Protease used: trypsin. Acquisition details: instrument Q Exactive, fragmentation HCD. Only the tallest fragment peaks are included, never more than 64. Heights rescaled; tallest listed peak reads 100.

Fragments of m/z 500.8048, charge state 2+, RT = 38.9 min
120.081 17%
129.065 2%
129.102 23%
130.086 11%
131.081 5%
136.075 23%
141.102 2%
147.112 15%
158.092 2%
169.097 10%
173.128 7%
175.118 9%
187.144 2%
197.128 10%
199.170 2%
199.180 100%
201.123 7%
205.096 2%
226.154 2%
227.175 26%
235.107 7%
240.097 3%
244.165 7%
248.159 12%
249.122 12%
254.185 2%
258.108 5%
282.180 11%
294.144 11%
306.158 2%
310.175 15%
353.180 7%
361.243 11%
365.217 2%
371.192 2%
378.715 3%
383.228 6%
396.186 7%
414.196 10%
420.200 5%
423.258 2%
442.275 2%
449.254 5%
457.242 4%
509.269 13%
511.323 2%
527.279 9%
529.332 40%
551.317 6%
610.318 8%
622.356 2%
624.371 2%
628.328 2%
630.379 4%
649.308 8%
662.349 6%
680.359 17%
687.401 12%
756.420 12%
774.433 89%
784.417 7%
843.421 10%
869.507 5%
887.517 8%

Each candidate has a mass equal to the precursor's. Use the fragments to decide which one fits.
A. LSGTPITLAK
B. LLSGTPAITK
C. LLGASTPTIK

Choose B, LLSGTPAITK. Tally of matched b and y ions: 3 for A, 9 for B and 5 for C.

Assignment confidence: 99%
Fragment annotation: y1-H2O (129.102), y1-NH3 (130.086), int(PA-CO) (141.102), y1 (147.112), int(PA) (169.097), int(LS-CO) (173.128), a2 (199.180), int(LS) (201.123), b2 (227.175), y2 (248.159), int(PAI) (282.180), y3 (361.243), y8-H2O++ (378.715), int(TPAI) (383.228), y5-H2O (511.323), y5 (529.332), b6-H2O (551.317), b7-H2O (622.356), y6 (630.379), y7 (687.401), y8-H2O (756.420), y8 (774.433), y9-H2O (869.507), y9 (887.517)